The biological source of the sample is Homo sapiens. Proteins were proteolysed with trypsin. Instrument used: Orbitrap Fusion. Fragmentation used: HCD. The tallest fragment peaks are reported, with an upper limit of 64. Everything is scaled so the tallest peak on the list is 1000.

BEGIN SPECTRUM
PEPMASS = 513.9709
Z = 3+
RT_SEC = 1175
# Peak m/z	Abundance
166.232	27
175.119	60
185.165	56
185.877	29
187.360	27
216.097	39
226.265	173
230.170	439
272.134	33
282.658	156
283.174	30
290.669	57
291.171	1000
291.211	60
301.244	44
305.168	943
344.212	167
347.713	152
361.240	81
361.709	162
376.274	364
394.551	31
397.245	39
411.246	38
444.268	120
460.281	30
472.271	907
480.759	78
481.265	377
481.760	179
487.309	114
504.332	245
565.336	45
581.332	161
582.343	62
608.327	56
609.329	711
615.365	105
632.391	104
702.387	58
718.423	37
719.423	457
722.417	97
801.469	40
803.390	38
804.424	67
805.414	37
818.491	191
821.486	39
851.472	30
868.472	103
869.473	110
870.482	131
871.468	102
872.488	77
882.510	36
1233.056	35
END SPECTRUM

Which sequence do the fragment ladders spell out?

Neutral precursor mass: 1538.891 Da, from m/z 513.9709 at charge 3+.

Here is the y series, read from the C-terminus and starting from water plus a proton (19.018):
y1 376.274: +357.256 = K(+229.16)
y2 504.332: +128.058 = Q
y3 632.391: +128.059 = Q
y4 719.423: +87.032 = S
y5 818.491: +99.068 = V
Subtract the last y ion from the whole peptide (MH+): 721.41 = an open gap

The b series goes from the N-terminus, and its starting value is a proton (1.007):
b1 344.212: +343.205 = N with the terminal +229.16
b2 472.271: +128.059 = Q
b3 609.329: +137.058 = H
b4 722.417: +113.088 = L/I
b5 821.486: +99.069 = V

Peptide matched to the spectrum: [TMT6plex]-NQHLVSQQK[TMT6plex], computed mass 1538.893 Da. The ladders do not distinguish L from I.

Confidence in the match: almost certain, 99%
Identified fragments: 216.097 -> SQ internal, 230.170 -> cleaved tag, 305.168 -> b3++, 344.212 -> b1, 361.709 -> b4++, 376.274 -> y1, 411.246 -> b5++, 472.271 -> b2, 487.309 -> y2-NH3, 504.332 -> y2, 581.332 -> a3, 609.329 -> b3, 615.365 -> y3-NH3, 632.391 -> y3, 719.423 -> y4, 722.417 -> b4, 801.469 -> y5-NH3, 818.491 -> y5, 821.486 -> b5